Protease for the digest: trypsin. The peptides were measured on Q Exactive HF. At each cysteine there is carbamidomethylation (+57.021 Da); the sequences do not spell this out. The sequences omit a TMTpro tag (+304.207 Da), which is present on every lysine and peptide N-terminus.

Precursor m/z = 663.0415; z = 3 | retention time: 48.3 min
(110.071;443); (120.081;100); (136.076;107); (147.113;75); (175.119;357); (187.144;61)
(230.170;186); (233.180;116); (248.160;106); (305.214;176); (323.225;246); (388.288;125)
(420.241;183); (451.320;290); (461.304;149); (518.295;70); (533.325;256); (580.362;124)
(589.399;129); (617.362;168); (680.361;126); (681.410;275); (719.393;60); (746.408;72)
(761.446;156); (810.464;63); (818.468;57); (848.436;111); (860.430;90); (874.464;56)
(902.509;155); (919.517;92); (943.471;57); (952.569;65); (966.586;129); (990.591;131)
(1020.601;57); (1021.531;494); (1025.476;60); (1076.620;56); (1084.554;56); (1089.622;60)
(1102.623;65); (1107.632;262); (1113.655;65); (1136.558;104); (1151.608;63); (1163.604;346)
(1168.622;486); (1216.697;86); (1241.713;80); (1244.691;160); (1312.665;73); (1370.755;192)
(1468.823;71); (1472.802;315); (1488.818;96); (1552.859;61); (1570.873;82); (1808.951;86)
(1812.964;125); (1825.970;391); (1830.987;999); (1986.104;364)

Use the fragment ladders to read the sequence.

Precursor (3+) at m/z 663.0415: neutral mass 1986.103 Da.

y series, read from the C-terminus, starting from water plus a proton (19.018):
y1 175.119: +156.101 = R
y ion 518.295: +343.176 = residues left unassigned
y ion 617.362: +99.067 = V
y ion 746.408: +129.046 = E
y ion 874.464: +128.056 = Q
y ion 1021.531: +147.067 = F
y ion 1136.558: +115.027 = D
Beyond the last y ion, up to the whole peptide (MH+): 850.55 = a gap (could be K(+304.21) + N, after taking off the terminal +304.21, in either order)

b ladder from the N-terminus, baseline proton = 1.007:
b ion 966.586: +965.579 = residues left unassigned
b ion 1113.655: +147.069 = F
b ion 1241.713: +128.058 = Q
b ion 1370.755: +129.042 = E
b ion 1570.873: +200.118 = a gap (could be L/I + S, or T + V, in either order)
Step from the final b ion to the whole peptide (MH+ - H2O): 398.23 = residues left unassigned

Between the cleavages of b 1570.873 and y 518.295, by the precursor mass: 101.05 = T
Between the cleavages of b 1570.873 and y 175.119, by the precursor mass: 242.13 = a gap (could be E + L/I, in either order)

Putting the steps together: <gap 850.55>DFQEVT<gap 242.13>R. This is not a full sequence.

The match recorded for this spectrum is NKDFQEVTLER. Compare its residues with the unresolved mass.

850.55 = [+304.2071]-NK[+304.2071] (calculated 850.552)
242.13 = LE (calculated 242.127)
The whole peptide comes to 1986.103 Da, against 1986.103 measured.

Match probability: 99%
Fragment assignments: {"y8": 1021.531, "y1": 175.119, "b6": 1370.755, "tag ion": 305.214, "y5": 617.362, "b3": 966.586, "y9": 1136.558, "imm F": 120.081, "b8": 1570.873, "b5": 1241.713, "y6": 746.408, "y4": 518.295, "b4": 1113.655, "b8-H2O": 1552.859, "y7": 874.464}